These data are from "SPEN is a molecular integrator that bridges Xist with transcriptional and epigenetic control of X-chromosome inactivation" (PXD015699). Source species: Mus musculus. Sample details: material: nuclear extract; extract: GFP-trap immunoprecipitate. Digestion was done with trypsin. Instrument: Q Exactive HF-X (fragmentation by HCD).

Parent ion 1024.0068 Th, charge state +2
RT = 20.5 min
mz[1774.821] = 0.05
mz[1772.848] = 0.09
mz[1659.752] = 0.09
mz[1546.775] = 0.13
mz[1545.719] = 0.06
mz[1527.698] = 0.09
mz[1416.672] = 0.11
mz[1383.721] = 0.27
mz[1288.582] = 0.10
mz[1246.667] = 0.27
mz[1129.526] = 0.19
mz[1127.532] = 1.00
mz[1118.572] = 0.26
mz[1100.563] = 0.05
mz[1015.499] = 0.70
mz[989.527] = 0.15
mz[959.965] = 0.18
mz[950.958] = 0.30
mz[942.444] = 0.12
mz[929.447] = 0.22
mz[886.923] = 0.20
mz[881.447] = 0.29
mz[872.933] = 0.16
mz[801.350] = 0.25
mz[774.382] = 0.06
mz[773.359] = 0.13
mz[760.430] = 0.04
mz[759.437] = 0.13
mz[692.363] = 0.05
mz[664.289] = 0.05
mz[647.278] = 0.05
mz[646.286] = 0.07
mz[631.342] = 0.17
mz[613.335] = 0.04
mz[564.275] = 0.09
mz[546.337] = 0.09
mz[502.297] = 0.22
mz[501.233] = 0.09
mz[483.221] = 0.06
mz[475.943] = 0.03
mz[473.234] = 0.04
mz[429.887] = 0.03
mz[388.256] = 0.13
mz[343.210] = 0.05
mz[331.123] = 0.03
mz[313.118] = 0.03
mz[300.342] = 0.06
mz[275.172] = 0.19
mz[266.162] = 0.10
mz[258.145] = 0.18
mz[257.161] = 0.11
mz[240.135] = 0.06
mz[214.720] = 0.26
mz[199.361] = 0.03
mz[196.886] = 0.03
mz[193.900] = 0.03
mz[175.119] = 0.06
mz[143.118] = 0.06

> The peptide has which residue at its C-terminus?
K = lysine.

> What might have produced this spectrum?
AVDNTYHKETEKENLQK (prob. 99%)

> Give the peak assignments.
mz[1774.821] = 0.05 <?>
mz[1772.848] = 0.09 <b15>
mz[1659.752] = 0.09 <b14>
mz[1546.775] = 0.13 <y12>
mz[1545.719] = 0.06 <b13>
mz[1527.698] = 0.09 <b13-H2O>
mz[1416.672] = 0.11 <b12>
mz[1383.721] = 0.27 <y11>
mz[1288.582] = 0.10 <b11>
mz[1246.667] = 0.27 <y10>
mz[1129.526] = 0.19 <?>
mz[1127.532] = 1.00 <?>
mz[1118.572] = 0.26 <y9>
mz[1100.563] = 0.05 <y9-H2O>
mz[1015.499] = 0.70 <prec-NH3++>
mz[989.527] = 0.15 <y8>
mz[959.965] = 0.18 <?>
mz[950.958] = 0.30 <b16++>
mz[942.444] = 0.12 <b16-NH3++>
mz[929.447] = 0.22 <b8>
mz[886.923] = 0.20 <b15++>
mz[881.447] = 0.29 <y14++>
mz[872.933] = 0.16 <y14-NH3++>
mz[801.350] = 0.25 <b7>
mz[774.382] = 0.06 <?>
mz[773.359] = 0.13 <b13++>
mz[760.430] = 0.04 <?>
mz[759.437] = 0.13 <y6>
mz[692.363] = 0.05 <y11++>
mz[664.289] = 0.05 <b6>
mz[647.278] = 0.05 <?>
mz[646.286] = 0.07 <b6-H2O>
mz[631.342] = 0.17 <y5>
mz[613.335] = 0.04 <y5-H2O>
mz[564.275] = 0.09 <?>
mz[546.337] = 0.09 <?>
mz[502.297] = 0.22 <y4>
mz[501.233] = 0.09 <b5>
mz[483.221] = 0.06 <b5-H2O>
mz[475.943] = 0.03 <?>
mz[473.234] = 0.04 <a5>
mz[429.887] = 0.03 <?>
mz[388.256] = 0.13 <y3>
mz[343.210] = 0.05 <?>
mz[331.123] = 0.03 <int. DNT>
mz[313.118] = 0.03 <?>
mz[300.342] = 0.06 <?>
mz[275.172] = 0.19 <y2>
mz[266.162] = 0.10 <int. HK>
mz[258.145] = 0.18 <a3>
mz[257.161] = 0.11 <y2-H2O>
mz[240.135] = 0.06 <?>
mz[214.720] = 0.26 <?>
mz[199.361] = 0.03 <?>
mz[196.886] = 0.03 <?>
mz[193.900] = 0.03 <?>
mz[175.119] = 0.06 <?>
mz[143.118] = 0.06 <a2>